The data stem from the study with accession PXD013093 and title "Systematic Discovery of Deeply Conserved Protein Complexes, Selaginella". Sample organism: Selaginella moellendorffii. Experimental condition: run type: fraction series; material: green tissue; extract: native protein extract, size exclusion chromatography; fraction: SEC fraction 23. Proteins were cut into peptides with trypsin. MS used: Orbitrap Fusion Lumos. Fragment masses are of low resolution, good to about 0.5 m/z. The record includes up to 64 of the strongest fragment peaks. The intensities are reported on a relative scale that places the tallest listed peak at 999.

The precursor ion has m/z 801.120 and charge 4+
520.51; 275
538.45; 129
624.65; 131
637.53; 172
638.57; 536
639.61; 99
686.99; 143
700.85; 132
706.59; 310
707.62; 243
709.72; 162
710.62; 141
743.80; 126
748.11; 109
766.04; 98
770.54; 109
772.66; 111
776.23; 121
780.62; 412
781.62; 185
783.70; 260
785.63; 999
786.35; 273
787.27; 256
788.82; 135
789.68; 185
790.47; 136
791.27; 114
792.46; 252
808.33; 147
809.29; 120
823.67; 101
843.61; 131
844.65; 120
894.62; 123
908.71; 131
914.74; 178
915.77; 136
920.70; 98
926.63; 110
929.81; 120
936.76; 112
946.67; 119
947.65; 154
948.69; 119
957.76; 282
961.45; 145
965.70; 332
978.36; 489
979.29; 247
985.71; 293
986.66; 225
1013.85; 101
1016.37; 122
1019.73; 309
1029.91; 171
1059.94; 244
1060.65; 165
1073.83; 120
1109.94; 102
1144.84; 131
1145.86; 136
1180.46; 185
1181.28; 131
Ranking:
  RPGDSNAFVEAHGM[+15.9949]EPQDYVAAHPEFWK [0.90]
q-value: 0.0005
Residues the ladder does not order: R1-A11, H12-M14, P16-Q17, P24-K28
Fragment assignments: 706.59 y_5, 843.61 y_6 +H, 914.74 y_7 +A, 985.71 y_8 +A, 1029.91 y_17++, 743.80 b_14++, 808.33 b_15++ +E, 920.70 b_17++ +PQ, 978.36 b_18++ +D, 1059.94 b_19++ +Y, 1180.46 b_22++ +VAA, 1144.84 b_21++ or b_11, 986.66 y_8 iso1